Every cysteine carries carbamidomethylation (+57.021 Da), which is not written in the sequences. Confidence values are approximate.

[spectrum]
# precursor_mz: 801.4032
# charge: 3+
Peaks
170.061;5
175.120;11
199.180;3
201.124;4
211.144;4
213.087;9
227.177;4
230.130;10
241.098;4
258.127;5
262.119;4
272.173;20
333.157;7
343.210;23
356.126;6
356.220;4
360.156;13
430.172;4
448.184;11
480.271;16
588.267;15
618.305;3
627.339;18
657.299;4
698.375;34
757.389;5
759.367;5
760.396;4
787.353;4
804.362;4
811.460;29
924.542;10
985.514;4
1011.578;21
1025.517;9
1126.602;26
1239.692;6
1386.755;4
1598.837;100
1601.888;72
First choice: WADGGFAVPDFLDSLLAFHPAR, firm, 99%
PTMs: none
Precursor error: +0.9 ppm
Share of listed intensity explained: 70%
Bond coverage: 14 of 21
Source protein: Uncharacterized protein (SRIMR7_34705, A0ABY3ZBR2)
Protein positions: 94-115
Order not fixed by the main ion series: W1-A2, D3-G4, G5-V8, P9-D10, P20-A21
Annotated peaks: 1598.837 = y14 | 698.375 = y6 | 811.460 = y7 | 1126.602 = y10 | 343.210 = y3 | 1011.578 = y9 | 627.339 = y5 | 480.271 = y4 | 588.267 = internal PDFLD | 360.156 = internal PDF | 175.120 = y1 | 230.130 = a2 | 924.542 = y8 | 213.087 = internal PD | 333.157 = internal GGFA | 1239.692 = y11 | 258.127 = b2 | 1386.755 = y12 | 262.119 = internal GGF | 201.124 = internal SL | 804.362 = b8 | 227.177 = internal LL | 430.172 = b4 | 199.180 = internal LL-CO

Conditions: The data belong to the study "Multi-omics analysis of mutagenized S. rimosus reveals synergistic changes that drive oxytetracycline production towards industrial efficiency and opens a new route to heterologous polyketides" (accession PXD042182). Taxonomy: Streptomyces rimosus subsp. rimosus. Conditions of this sample: material: cells. Enzyme: trypsin. Mass spectrometer used: Q Exactive HF. Fragment m/z values are singly charged equivalents where a charge could be assigned, and as recorded otherwise.